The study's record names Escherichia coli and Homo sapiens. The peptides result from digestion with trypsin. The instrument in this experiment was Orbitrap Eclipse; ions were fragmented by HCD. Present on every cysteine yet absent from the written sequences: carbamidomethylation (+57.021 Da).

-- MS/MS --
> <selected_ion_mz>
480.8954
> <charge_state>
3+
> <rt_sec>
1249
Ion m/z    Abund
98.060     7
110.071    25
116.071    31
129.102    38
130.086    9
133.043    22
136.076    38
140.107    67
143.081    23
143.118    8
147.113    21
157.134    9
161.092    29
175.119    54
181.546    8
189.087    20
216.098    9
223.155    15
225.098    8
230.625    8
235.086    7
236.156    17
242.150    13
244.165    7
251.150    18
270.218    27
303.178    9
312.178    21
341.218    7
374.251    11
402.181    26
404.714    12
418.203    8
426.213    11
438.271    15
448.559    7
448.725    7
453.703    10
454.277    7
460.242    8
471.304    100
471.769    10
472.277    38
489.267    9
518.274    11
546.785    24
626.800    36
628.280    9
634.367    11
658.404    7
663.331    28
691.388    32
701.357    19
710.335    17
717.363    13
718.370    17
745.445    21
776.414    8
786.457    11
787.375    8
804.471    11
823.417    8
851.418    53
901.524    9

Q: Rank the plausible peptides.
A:
1. STCGK[+56.0262]CGYPAKR (confidence 0.90)

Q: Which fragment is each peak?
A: 471.304 y4; 175.119 y1; 851.418 y7; 136.076 immonium Y; 626.800 y10²⁺; 691.388 y6; 161.092 a2; 402.181 internal-CGK[+56.0262]; 546.785 y9²⁺; 133.043 immonium C(cam); 189.087 b2; 236.156 y4²⁺; 518.274 y8²⁺; 634.367 y5; 426.213 y7²⁺; 374.251 y3; 418.203 y10³⁺; 454.277 y4-NH3